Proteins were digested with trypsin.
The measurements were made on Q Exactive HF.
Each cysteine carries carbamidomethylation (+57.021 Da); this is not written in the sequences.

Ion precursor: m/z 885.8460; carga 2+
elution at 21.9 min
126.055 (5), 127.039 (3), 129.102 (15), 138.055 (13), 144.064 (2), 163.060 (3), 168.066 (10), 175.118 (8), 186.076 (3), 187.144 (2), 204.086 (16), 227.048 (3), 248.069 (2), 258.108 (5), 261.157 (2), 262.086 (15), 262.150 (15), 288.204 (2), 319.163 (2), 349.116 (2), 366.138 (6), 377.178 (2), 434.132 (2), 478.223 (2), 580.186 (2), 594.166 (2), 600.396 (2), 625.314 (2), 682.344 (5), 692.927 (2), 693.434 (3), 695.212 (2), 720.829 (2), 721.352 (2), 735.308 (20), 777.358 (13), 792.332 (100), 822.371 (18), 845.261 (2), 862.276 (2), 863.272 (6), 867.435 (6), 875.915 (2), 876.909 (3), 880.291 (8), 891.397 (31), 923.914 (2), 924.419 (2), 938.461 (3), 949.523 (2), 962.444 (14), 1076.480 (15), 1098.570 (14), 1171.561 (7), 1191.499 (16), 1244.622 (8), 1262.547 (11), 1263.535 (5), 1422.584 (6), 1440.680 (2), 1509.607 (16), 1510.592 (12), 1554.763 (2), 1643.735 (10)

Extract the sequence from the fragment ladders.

Precursor: m/z 885.8460; charge: 2+; neutral mass: 1769.677 Da.

We read the y series from the C-terminus, starting from water plus a proton (19.018):
y1 175.118: +156.100 = R
y2 262.150: +87.032 = S
y3 377.178: +115.028 = D
y4 478.223: +101.045 = T
y6 735.308: +257.085 = a gap that may be C(+57.02) + P, or E + Q (this step gives no order)
y7 792.332: +57.024 = G
y8 891.397: +99.065 = V
y9 962.444: +71.047 = A
y10 1076.480: +114.036 = N
y11 1191.499: +115.019 = D
y12 1262.547: +71.048 = A
y13 1422.584: +160.037 = C(+57.02)
y14 1509.607: +87.023 = S
MH+ exceeds the last y ion by 261.08, corresponding to a gap that may be C(+57.02) + T, or M(+15.99) + N (this step gives no order)

For the b series, read from the N-terminus and start from a proton (1.007):
b2 262.086: +261.079 = a gap that may be C(+57.02) + T, or M(+15.99) + N (this step gives no order)
b3 349.116: +87.030 = S
b5 580.186: +231.070 = a gap that may be A + C(+57.02) (this step gives no order)
b6 695.212: +115.026 = D
b8 880.291: +185.079 = a gap that may be A + N, or G + Q (this step gives no order)

Result: <gap 261.079>SCADNAVG<gap 257.085>TDSR, incomplete where a mass is shown.

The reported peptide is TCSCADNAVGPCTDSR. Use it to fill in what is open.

- TC[+57.0215]: calculated 261.078, observed 261.079
- PC[+57.0215]: calculated 257.083, observed 257.085
Whole peptide: calculated 1769.677 Da, measured 1769.677.

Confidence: near certain
Peak labels: 175.118 is y1, 262.150 is y2, 377.178 is y3, 478.223 is y4, 735.308 is y6, 792.332 is y7, 891.397 is y8, 962.444 is y9, 1076.480 is y10, 1191.499 is y11, 1262.547 is y12, 1422.584 is y13, 1509.607 is y14, 262.086 is b2, 349.116 is b3, 580.186 is b5, 695.212 is b6, 880.291 is b8, 862.276 is b8-H2O, 863.272 is b8-NH3, 248.069 is internal-CS, 434.132 is internal-SCAD